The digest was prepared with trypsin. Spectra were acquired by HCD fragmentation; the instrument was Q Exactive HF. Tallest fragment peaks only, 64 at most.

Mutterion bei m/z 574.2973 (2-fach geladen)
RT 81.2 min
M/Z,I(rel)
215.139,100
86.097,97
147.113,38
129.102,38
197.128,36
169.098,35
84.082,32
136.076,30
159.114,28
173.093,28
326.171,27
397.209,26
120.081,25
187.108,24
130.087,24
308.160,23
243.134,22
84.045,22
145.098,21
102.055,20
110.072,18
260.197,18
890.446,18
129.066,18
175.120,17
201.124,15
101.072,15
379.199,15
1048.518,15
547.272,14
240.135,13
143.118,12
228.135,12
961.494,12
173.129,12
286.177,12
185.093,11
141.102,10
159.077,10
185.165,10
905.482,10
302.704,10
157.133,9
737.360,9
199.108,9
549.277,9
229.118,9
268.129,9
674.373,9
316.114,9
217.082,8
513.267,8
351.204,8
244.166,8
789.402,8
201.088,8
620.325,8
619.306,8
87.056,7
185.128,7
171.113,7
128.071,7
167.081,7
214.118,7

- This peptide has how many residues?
  It contains 11 residues.

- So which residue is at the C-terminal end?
  That is lysine (K).

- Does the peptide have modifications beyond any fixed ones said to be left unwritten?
  No.

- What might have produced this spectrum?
  VSATDVAEDLK (confident, 99%)

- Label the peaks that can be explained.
  immonium E-H2O: 84.045
immonium K-NH3: 84.082
immonium L/I: 86.097
immonium E: 102.055
y_1-H2O: 129.102
y_1-NH3: 130.087
y_1: 147.113
a_2: 159.114
b_2-H2O: 169.098
b_2: 187.108
b_3-H2O: 240.135
y_2: 260.197
AED internal: 316.114
y_6: 674.373
y_7: 789.402
y_8: 890.446
y_9: 961.494
y_10: 1048.518

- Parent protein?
  SH3 domain-containing protein (eps-8, A0A4V6M3U0, Caenorhabditis elegans), residues 215 to 225.